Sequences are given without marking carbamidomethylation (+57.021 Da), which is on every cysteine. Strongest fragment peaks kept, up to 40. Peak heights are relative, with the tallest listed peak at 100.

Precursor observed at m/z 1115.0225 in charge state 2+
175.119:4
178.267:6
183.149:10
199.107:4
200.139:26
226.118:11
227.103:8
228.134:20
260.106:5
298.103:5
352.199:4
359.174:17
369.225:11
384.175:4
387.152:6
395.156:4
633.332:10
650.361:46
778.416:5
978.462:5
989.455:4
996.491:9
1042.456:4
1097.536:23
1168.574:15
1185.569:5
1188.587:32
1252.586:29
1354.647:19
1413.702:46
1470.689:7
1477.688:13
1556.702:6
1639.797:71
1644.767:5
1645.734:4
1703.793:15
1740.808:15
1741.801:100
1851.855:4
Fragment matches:
m/z 1639.80: y14-64
m/z 1413.70: y12-64
m/z 1188.59: y10-64
m/z 1252.59: y10
m/z 1703.79: y14
m/z 1477.69: y12
m/z 298.10: b3-18
m/z 175.12: y1
m/z 1042.46: y8
m/z 395.16: b4-18
Peptide matches:
1) EADPIPEPQPLYEEM(+15.99)LEGR - high, 90%
Mods: oxidation on M15; Formula: C97H149N23O35S; Precursor error: -0.1 ppm; Bonds covered: 5 of 18; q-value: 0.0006

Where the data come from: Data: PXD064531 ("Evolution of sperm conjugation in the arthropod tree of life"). The sample: organism: Cuerna striata; material: spermatostyles (pooled from several males); extract: SDS-PAGE gel slice, in-gel tryptic digest; fraction: gel slice 2. Proteins were cut into peptides with trypsin. The experiment used Orbitrap Fusion Lumos as its mass spectrometer.